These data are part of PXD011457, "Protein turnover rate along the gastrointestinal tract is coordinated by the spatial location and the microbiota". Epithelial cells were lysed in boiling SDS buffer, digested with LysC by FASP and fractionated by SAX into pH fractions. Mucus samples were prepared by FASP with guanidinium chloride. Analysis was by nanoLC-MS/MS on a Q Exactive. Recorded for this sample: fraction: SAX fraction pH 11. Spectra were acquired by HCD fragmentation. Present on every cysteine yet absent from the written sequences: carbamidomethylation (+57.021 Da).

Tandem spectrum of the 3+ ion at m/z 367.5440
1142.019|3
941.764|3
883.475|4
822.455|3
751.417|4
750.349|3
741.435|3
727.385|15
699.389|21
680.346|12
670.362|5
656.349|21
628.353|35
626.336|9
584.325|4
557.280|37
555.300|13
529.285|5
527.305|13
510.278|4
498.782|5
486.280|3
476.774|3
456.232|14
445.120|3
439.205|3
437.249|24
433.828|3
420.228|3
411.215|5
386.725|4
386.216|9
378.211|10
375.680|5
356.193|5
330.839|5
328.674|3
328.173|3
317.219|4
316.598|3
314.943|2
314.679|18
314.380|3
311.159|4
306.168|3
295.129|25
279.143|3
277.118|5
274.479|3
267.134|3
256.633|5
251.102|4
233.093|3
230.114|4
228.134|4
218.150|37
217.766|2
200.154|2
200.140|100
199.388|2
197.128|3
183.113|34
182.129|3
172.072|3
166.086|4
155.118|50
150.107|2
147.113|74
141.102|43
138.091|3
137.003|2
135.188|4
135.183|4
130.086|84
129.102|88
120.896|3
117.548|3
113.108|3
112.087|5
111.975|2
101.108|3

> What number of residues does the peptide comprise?
It contains 10 residues.

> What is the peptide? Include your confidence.
NITQRGNVAK, probability 99%

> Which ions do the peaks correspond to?
* 147.113 = y1
* 218.150 = y2
* 317.219 = y3
* 386.725 = y7++
* 437.249 = y8++
* 228.134 = b2
* 670.362 = b6
* 883.475 = b8
* 129.102 = y1-H2O
* 130.086 = y1-NH3
* 378.211 = y7-NH3++
* 200.140 = a2
* 328.173 = internal RGN
* 386.216 = internal TQR
* 456.232 = internal QRGN
* 101.108 = immonium K
* 112.087 = immonium R-NH3

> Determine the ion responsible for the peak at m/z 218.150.
The signal at m/z 218.150 is annotated y2: the last 2 residues (AK), charge 1+.

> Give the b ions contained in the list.
b2, b6 and b8.

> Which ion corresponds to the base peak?
For m/z 200.140, the assignment is a2: the first 2 residues (NI), charge 1+, minus CO.